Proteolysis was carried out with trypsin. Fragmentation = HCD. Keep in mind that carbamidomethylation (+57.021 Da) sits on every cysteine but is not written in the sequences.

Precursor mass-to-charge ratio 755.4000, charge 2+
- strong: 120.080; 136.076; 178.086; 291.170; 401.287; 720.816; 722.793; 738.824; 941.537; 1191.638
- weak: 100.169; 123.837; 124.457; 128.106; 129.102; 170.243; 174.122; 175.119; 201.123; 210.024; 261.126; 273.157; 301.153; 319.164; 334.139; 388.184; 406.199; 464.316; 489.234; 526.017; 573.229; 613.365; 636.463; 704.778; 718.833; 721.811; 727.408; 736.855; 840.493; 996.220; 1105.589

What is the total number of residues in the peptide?
12 residues.

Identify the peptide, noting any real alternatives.
[Acetyl]-YLSYTLNPDLIR
Reliability: 99%

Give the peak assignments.
y1 175.119; y3 401.287; y5 613.365; y6 727.408; y7 840.493; y8 941.537; y10 1191.638; b2 319.164; b3 406.199; b2-18 301.153; b3-18 388.184; a1 178.086; a2 291.170; int(LS) 201.123; imm. Y 136.076

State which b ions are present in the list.
b2 and b3.

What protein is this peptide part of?
Aminopeptidase N (ANPEP, P15144), residues 844 to 855.

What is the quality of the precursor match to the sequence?
Calculated m/z 755.4010 implies an error of -1.4 ppm.

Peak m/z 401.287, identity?
Peak at m/z 401.287, assigned y3: the last 3 residues (LIR), charge 1+.